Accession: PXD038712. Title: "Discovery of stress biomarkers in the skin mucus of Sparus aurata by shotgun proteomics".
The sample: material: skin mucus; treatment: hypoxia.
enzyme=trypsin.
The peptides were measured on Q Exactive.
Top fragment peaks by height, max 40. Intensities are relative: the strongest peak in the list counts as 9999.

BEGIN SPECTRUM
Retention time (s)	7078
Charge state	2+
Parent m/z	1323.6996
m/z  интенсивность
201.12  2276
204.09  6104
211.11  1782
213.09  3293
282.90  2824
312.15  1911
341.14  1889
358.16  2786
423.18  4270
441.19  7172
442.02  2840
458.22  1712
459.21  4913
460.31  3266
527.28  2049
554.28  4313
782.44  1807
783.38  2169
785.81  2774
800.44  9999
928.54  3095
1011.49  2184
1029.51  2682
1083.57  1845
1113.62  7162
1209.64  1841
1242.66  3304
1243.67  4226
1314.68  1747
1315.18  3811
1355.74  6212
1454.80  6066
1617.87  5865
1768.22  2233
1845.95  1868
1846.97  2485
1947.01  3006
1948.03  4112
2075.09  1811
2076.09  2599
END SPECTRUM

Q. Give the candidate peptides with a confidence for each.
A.
#1 EVETIQTDIYVLEGQKPQDTIVK: 99%

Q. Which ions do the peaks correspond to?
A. y4 (460.31); y7 (800.44); y8 (928.54); y10 (1113.62); y11 (1242.66); y12 (1355.74); y13 (1454.80); y14 (1617.87); y17 (1947.01); y18 (2075.09); y21^2+ (1209.64); b3 (358.16); b4 (459.21); b9 (1029.51); y7-H2O (782.44); b2-H2O (211.11); b4-H2O (441.19); b5-H2O (554.28); b7-H2O (783.38); b9-H2O (1011.49); a2 (201.12); precursor-H2O^2+ (1314.68); precursor-NH3^2+ (1315.18); internal-PQD (341.14); internal-IQTD (458.22); y11 13C (1243.67); y17 13C (1948.03); y18 13C (2076.09)

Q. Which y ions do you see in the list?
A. y4, y7, y8, y10, y11, y12, y13, y14, y17, y18 and y21.

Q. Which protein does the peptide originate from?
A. Periplakin (PPL, A0A671V0I1), residues 913 to 935.

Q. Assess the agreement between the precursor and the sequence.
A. Using the theoretical m/z of 1323.6973, one obtains an error of +1.8 ppm.

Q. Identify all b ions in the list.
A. b3, b4 and b9.